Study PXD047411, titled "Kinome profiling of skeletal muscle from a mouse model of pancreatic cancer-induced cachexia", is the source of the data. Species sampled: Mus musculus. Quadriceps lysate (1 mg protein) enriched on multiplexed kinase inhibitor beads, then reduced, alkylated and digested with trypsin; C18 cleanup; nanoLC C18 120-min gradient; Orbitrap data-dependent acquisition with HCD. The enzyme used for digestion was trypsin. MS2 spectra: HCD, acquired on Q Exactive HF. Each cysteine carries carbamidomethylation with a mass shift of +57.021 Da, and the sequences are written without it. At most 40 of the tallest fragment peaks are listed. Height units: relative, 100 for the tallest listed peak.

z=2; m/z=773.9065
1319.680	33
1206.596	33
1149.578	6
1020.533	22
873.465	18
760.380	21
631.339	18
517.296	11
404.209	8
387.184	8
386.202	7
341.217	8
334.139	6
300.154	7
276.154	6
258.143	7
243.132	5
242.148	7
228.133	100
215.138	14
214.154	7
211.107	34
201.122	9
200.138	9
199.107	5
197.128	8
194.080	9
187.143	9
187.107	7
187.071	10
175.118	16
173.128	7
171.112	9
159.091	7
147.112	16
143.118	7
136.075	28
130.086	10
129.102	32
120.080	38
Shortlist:
* VQLGEFLENLQEK (99%)
Modified residues: none; Formula: C69H111N17O23; Calculated mass: 1545.8039 Da; Matched intensity: 83%; Cleavages seen: 11 of 12; Order not fixed by the main ion series: V1-Q2
Fragment annotation: 120.080 = imm F, 129.102 = y(1)-H2O, 130.086 = y(1)-NH3, 143.118 = int. LG-CO, 147.112 = y(1), 171.112 = int. LG, 187.071 = int. GE, 200.138 = a(2), 211.107 = b(2)-NH3, 214.154 = int. QL-CO, 215.138 = int. LE-CO, 228.133 = b(2), 242.148 = int. QL, 243.132 = int. LE, 258.143 = y(2)-H2O, 276.154 = y(2), 300.154 = int. LGE, 334.139 = int. GEF, 341.217 = b(3), 386.202 = y(3)-H2O, 387.184 = y(3)-NH3, 404.209 = y(3), 517.296 = y(4), 631.339 = y(5), 760.380 = y(6), 873.465 = y(7), 1020.533 = y(8), 1149.578 = y(9), 1206.596 = y(10), 1319.680 = y(11)